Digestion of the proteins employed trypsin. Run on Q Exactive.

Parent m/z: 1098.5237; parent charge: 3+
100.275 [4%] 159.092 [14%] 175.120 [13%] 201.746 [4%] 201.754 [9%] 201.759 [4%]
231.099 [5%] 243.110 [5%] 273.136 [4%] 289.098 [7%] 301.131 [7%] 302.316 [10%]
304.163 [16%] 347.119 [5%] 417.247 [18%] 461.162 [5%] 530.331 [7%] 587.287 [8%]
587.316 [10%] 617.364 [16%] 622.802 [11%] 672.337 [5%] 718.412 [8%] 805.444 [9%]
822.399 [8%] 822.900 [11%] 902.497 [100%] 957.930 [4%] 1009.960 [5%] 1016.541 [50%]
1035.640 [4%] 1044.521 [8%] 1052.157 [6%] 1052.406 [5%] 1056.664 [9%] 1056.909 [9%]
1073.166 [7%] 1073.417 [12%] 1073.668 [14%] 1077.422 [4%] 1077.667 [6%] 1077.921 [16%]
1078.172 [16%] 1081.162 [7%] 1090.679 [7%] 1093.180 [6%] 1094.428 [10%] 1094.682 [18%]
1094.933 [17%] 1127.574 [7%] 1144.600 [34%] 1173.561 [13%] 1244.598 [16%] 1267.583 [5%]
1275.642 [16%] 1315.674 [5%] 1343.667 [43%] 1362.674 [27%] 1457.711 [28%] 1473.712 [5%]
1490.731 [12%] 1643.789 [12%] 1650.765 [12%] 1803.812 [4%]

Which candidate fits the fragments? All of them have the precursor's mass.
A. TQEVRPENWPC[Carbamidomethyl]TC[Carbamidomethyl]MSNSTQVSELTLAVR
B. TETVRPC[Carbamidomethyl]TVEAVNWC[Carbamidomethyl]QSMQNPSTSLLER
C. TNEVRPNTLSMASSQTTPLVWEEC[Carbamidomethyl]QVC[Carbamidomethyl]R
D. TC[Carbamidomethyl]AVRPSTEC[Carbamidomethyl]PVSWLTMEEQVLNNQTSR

B

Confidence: very strong, 99%
Fragment annotation: y8 (902.497); y9 (1016.541); b12 (1343.667); y10 (1144.600); b13 (1457.711); y12 (1362.674); y3 (417.247); b11 (1244.598); y2 (304.163); y11 (1275.642); y5 (617.364); Imm-W (159.092); b10 (1173.561); y1 (175.120); y13 (1490.731); y14 (1650.765); b14 (1643.789); b14^2 M+1 (822.900); b11^2 (622.802); b5 (587.316); y7 (805.444); b9 (1044.521); b14^2 (822.399); b10^2 (587.287); y6 (718.412); y10-NH3 (1127.574); y4 (530.331); int. C[Carbamidomethyl]Q (289.098); int. NW (301.131); b17^2 (1009.960); b2 (231.099); y13-NH3 (1473.712); a12 (1315.674); int. NWC[Carbamidomethyl] (461.162); int. QN (243.110); int. WC[Carbamidomethyl] (347.119); b12^2 (672.337); int. NW-CO (273.136); b16-NH3^2 (957.930); b15 (1803.812)